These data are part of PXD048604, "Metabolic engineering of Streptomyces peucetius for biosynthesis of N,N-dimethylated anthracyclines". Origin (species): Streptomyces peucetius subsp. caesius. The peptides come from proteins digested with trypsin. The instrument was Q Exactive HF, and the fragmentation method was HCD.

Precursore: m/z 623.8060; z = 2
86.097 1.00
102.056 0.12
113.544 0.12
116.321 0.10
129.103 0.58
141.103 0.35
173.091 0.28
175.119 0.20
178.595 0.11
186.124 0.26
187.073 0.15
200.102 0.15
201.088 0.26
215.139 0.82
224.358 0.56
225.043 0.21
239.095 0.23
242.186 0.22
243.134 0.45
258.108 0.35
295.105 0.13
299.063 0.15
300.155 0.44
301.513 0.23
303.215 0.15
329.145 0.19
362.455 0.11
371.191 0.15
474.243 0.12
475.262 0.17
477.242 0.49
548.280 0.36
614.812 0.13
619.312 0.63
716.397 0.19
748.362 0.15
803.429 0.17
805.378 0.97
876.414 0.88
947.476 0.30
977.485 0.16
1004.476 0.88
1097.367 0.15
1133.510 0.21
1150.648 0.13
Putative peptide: IEGAAGEAAGASSR (0.99)
Mods: none; Elemental formula: C49H83N17O21; Calculated mass: 1245.5949 Da; Bonds covered: 10 of 13; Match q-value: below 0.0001; Measured neutral mass: 1245.597 Da
Assigned peaks: 175.119 = y(1); 477.242 = y(5); 548.280 = y(6); 619.312 = y(7); 748.362 = y(8); 805.378 = y(9); 876.414 = y(10); 1004.476 = y(12); 1133.510 = y(13); 243.134 = b(2); 300.155 = b(3); 371.191 = b(4); 215.139 = a(2); 173.091 = int(EA-CO); 187.073 = int(EG); 200.102 = int(GAA); 201.088 = int(EA); 258.108 = int(EGA); 329.145 = int(EGAA); 86.097 = immonium L/I; 102.056 = immonium E